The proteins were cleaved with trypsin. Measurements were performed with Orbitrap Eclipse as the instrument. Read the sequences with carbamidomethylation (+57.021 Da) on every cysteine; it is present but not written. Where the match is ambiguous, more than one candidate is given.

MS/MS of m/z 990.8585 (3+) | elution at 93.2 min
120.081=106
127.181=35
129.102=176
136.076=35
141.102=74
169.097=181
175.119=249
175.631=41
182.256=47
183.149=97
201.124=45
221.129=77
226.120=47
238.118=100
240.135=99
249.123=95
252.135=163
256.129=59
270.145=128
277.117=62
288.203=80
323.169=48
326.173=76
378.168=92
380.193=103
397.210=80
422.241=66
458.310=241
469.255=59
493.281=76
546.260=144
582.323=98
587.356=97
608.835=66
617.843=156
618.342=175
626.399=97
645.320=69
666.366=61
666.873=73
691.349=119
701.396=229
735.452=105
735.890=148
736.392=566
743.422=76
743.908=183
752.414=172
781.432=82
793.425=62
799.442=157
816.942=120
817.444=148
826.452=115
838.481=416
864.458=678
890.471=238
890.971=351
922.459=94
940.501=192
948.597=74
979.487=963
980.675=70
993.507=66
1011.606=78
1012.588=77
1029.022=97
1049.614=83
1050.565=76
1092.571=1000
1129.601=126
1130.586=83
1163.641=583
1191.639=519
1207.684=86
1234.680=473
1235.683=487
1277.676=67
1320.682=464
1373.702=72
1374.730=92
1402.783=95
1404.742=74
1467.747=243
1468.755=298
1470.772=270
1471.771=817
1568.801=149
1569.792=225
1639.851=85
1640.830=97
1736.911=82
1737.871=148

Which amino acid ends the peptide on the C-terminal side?
It is arginine (R).

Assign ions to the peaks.
y1 +R: 175.12
y2 +L: 288.20
y4 +GI: 458.31
y5 +E: 587.36
y6 +N: 701.40
y7 +Y: 864.46
y8 +D: 979.49
y9 +L: 1092.57
y10 +V: 1191.64
y11 +E: 1320.68
y12 +F: 1467.75
y13 +T: 1568.80
y14 +A: 1639.85
b5: 626.40
b7 +PD: 838.48
b10 +PLD: 1163.64
b10^2: 582.32
b11 +A: 1234.68
b11^2: 617.84
b12^2 +P: 666.37
b13 +A: 1402.78
b14^2 +T: 752.41
b16^2 +FE: 890.47
b11-H2O^2: 608.84
b14-NH3^2: 743.91
b15-H2O^2: 816.94
internal AP-CO: 141.10
internal AP: 169.10
internal TF-CO: 221.13
internal APA: 240.14
internal TF: 249.12
internal PAT-H2O: 252.14
internal PAT: 270.15
internal FE: 277.12
internal DPL: 326.17
internal TFE: 378.17
internal PLDA: 397.21
internal PATFE: 546.26
immonium F: 120.08
immonium Y: 136.08
b11^2 iso1: 618.34
b12^2 iso1: 666.87
b15-H2O^2 iso1: 817.44
b16^2 iso1: 890.97
b11 iso1: 1235.68
y12 iso1: 1468.76
y13 iso1: 1569.79

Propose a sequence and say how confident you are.
IKEVRPDPLDAPATFEVLDYNEGILR - secure, 99%

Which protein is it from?
Rhoptry neck protein RON3 (RON3, S8EX30), residues 814 to 839.

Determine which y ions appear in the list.
y1, y2, y4, y5, y6, y7, y8, y9, y10, y11, y12, y13 and y14.

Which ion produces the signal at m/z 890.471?
m/z 890.471 corresponds to b16^2, i.e. the first 16 residues (IKEVRPDPLDAPATFE), charge 2+.